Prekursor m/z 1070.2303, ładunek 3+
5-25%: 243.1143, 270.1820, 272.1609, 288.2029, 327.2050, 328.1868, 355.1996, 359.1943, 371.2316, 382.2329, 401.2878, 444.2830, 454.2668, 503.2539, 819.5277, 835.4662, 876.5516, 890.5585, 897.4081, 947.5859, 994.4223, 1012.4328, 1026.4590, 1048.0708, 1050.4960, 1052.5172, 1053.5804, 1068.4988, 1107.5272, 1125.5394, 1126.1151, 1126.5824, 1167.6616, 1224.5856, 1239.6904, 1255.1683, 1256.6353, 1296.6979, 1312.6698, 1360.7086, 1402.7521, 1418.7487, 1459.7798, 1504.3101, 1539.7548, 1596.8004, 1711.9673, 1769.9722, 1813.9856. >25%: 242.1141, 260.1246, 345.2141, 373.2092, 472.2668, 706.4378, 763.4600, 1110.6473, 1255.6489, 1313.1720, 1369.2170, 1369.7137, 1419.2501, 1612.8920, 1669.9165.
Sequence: TTGIVLDSGDGVSHTVPIYEGYALPH[Carbamidomethyl]AILR [0.60]; else TTGIVLDSGDGVSH[Carbamidomethyl]TVPIYEGYALPHAILR [0.10]
Precursor neutral mass: 3207.669 Da
Peak labels (top candidate):
mz,ion
242.1141,b3-18
260.1246,b3
270.1820,int GIV
272.1609,int TGI
288.2029,y2
328.1868,int VLD
345.2141,a4
355.1996,b4-18
371.2316,int TGIV
373.2092,b4
382.2329,y6^2+
401.2878,y3
454.2668,b5-18
503.2539,int PIYE
763.4600,y6
835.4662,y14^2+
876.5516,y7
947.5859,y8
1110.6473,y9
1167.6616,y10
1255.1683,y23^2+
1296.6979,y11
1312.6698,y24^2+
1313.1720,y24^2+ iso1
1360.7086,y25-17^2+
1369.2170,y25^2+
1369.7137,y25^2+ iso1
1418.7487,y26^2+
1419.2501,y26^2+ iso1
1459.7798,y12
1539.7548,b16
1669.9165,y14

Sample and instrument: Sample origin: Bombyx mori. Sample conditions: material: whole animal; time: egg, freshly laid (white); stage: egg. For digestion, trypsin was used. Peptides were fragmented with HCD and the spectra were recorded on Orbitrap Exploris 480.